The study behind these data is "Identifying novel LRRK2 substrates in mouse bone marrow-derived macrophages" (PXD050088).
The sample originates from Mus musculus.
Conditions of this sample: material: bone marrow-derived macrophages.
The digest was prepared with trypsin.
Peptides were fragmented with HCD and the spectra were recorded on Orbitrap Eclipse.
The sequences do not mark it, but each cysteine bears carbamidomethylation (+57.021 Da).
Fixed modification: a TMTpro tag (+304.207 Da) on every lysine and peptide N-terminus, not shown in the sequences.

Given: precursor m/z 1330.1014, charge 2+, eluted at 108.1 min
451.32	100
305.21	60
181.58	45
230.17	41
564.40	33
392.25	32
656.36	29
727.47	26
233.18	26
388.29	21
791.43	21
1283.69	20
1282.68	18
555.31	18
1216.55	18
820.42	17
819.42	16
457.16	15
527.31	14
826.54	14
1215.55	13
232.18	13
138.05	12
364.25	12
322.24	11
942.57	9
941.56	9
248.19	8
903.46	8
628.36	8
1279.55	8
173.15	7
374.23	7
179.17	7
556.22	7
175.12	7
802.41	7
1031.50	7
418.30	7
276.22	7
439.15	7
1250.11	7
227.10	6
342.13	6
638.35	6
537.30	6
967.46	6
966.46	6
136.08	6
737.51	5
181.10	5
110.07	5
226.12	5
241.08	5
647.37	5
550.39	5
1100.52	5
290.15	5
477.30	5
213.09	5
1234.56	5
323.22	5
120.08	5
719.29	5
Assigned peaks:
ion	m/z
y1 +K	451.32
y2 +L	564.40
y3 +Y	727.47
y4 +V	826.54
y5 +D	941.56
y8 +PED	1282.68
b1 +S	392.25
b2 +Y	555.31
b3 +T	656.36
b4 +Y	819.42
b5 +M[+15.9949]	966.46
b2-H2O	537.30
b3-H2O	638.35
b6-CH4SO	1031.50
b8-H3PO4	1279.55
a1	364.25
a2	527.31
a3	628.36
a4	791.43
internal DP	213.09
internal PE	227.10
internal DPE	342.13
internal DPED	457.16
internal PEDDV	556.22
internal PEDDVY	719.29
Imm-Y	136.08
whole tag	305.21
b4 13C	820.42
y5 13C	942.57
b5 13C	967.46
y8 13C	1283.69
Leading candidate: SYTYM[+15.9949]ES[+79.9663]DPEDDVYLK [very high, 99%]
Modified residues: oxidation on M5 and phosphorylation on S7 | Molecular formula: C102[13C]14H174N19[15N]4O43PS | Monoisotopic mass: 2658.1945 Da | Precursor error: -2.4 ppm | Intensity explained: 61% | Bond coverage: 11 of 15 | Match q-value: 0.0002 | Observed mass: 2658.188 Da